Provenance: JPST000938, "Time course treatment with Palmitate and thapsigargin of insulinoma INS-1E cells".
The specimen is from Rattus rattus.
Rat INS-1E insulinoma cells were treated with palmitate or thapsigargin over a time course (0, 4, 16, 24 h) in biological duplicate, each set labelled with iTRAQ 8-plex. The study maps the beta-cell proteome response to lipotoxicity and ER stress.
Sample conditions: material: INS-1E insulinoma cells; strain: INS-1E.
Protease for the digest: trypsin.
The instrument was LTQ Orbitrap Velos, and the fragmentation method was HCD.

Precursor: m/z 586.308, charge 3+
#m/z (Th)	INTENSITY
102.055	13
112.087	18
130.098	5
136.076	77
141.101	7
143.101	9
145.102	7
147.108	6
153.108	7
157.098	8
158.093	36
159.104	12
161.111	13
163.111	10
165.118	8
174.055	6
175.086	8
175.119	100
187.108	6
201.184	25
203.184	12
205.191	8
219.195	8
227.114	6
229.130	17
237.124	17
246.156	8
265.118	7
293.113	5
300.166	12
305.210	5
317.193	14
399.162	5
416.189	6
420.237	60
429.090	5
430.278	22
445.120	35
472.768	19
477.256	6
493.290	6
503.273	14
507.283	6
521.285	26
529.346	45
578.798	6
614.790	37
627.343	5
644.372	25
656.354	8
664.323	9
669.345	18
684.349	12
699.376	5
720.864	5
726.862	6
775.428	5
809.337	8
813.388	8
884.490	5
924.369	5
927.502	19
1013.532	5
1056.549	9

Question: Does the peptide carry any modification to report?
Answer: Yes, namely an iTRAQ 8-plex tag on the N-terminus.

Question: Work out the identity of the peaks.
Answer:
immonium E	102.055
immonium R-NH3	112.087
immonium Y	136.076
y1-NH3	158.093
y1	175.119
y2-NH3	229.130
internal TY-CO	237.124
y2	246.156
internal TY	265.118
internal YE	293.113
y3-NH3	300.166
cleaved tag	305.210
y3	317.193
internal GSRD	416.189
b1	420.237
y4	430.278
y9²⁺	472.768
a2	493.290
b2-H2O	503.273
b2	521.285
y5	529.346
b8²⁺	614.790
y6-NH3	627.343
y6	644.372
a3	656.354
b9²⁺	664.323
y12²⁺	669.345
b3	684.349
b10²⁺	720.864
b4	813.388
y9-NH3	927.502
y10-NH3	1056.549

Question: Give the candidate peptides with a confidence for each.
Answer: [iTRAQ8plex]-DTYEGSRDVLAAR (confident)

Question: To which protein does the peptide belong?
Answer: Reticulon-4 (Rtn4, Q9JK11, Rattus norvegicus), residues 380 to 392.

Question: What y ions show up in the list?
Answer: y1, y2, y3, y4, y5, y6, y9 and y12.

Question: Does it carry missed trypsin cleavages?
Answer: The missed-cleavage count is 1, with no cut after R7.